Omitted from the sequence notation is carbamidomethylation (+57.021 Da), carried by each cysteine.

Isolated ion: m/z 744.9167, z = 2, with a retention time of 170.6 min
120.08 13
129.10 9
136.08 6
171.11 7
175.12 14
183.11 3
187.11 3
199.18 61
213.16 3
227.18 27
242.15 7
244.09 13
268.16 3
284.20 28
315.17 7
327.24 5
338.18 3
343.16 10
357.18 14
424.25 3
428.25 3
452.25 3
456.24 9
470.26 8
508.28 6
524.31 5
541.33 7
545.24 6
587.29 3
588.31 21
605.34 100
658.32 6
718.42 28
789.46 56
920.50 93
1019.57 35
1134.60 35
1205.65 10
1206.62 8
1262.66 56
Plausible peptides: {"LLGADVMAIPGLYR": 0.99}
Calculated monoisotopic mass: 1487.8170 Da | Precursor mass error: +1.2 ppm | Matched intensity: 86% | Bonds covered: 11 of 13 | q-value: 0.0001 | Precursor neutral mass: 1487.819 Da
Fragment matches: imm(Y) (136.08), int LG (171.11), y1 (175.12), a2 (199.18), b2 (227.18), int LGA (242.15), int GAD (244.09), int IPG (268.16), b3 (284.20), y2 (338.18), int GADV (343.16), int LGAD (357.18), b5-H2O (452.25), b5 (470.26), y4 (508.28), y5-NH3 (588.31), y5 (605.34), y6 (718.42), y7 (789.46), y8 (920.50), y9 (1019.57), y10 (1134.60), y12 (1262.66)

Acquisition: Enzyme: trypsin. MS used: Q Exactive.